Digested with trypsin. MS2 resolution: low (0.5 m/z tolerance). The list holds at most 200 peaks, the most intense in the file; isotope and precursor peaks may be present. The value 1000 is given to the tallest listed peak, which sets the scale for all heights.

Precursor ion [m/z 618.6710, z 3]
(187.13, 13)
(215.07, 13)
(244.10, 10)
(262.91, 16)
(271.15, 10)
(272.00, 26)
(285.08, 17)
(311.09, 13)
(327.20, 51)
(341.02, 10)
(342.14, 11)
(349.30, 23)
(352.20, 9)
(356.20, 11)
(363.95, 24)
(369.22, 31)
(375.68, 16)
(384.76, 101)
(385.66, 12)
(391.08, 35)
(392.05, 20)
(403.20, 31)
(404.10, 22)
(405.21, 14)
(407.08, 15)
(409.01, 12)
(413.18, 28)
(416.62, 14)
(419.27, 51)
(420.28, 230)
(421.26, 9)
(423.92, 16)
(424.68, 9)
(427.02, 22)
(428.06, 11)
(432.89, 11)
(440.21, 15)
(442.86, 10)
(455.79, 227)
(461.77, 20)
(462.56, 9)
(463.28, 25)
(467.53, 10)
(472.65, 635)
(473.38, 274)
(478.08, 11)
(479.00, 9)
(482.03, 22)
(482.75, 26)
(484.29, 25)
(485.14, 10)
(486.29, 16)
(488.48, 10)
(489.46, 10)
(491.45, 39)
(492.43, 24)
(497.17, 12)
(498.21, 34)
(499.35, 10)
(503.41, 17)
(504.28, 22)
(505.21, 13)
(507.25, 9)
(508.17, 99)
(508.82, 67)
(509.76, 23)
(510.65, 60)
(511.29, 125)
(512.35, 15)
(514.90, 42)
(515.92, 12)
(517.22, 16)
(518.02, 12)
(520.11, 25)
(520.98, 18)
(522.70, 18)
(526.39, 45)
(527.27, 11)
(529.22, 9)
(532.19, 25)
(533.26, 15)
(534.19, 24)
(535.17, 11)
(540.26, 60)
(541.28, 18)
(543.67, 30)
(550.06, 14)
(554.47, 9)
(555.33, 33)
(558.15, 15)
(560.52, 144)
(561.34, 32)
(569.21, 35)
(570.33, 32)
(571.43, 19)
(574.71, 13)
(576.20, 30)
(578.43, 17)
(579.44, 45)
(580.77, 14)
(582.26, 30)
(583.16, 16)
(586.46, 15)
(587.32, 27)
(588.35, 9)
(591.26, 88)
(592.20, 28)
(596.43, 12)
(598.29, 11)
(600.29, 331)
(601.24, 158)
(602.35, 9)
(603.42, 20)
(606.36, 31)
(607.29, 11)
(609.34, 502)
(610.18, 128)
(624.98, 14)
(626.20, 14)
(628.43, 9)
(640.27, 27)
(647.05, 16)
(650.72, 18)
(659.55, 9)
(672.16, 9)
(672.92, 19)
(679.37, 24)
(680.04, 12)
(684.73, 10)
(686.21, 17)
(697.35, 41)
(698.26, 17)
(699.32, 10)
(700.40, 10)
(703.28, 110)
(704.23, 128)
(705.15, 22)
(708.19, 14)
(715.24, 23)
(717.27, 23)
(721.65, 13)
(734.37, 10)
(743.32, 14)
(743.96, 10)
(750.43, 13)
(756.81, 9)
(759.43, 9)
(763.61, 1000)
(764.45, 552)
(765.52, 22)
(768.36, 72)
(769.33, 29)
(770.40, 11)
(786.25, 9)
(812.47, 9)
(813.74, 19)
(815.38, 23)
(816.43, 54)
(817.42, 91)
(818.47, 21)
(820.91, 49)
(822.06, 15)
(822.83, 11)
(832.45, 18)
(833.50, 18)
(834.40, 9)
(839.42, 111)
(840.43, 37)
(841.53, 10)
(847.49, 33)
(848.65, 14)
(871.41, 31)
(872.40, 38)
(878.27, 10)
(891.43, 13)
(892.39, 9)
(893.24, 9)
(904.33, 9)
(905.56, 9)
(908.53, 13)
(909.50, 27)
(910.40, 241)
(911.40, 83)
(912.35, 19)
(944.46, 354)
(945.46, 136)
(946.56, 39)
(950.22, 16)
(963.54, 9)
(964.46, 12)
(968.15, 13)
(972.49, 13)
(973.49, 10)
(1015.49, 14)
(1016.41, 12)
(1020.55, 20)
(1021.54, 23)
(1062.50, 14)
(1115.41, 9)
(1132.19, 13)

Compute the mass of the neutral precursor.
The m/z less the proton mass (1.00728), all multiplied by 3, is 1852.991 Da.

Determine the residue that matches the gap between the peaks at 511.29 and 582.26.
For a gap of 70.97, the match is alanine (A), with residue mass 71.04.

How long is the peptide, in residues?
22 residues.

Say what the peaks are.
369.22 (y3), 384.76 (b10²⁺), 413.18 (b5), 420.28 (b11²⁺), 455.79 (b12²⁺), 472.65 (y10²⁺), 484.29 (b6), 485.14 (b6+i), 504.28 (b13²⁺), 508.17 (y11²⁺), 511.29 (y5), 512.35 (y5+i), 555.33 (b7), 579.44 (y13²⁺), 582.26 (y6), 609.34 (b8-NH3), 610.18 (b8-NH3+i), 697.35 (b9), 698.26 (b9+i), 768.36 (b10), 769.33 (b10+i), 839.42 (b11), 847.49 (y9), 848.65 (y9+i), 910.40 (b12), 911.40 (b12+i), 944.46 (y10), 945.46 (y10+i)

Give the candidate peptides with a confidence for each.
AAQAAAAAAAAAPPPAAAAPPR
Chance of being right: 99%
Competing matches: none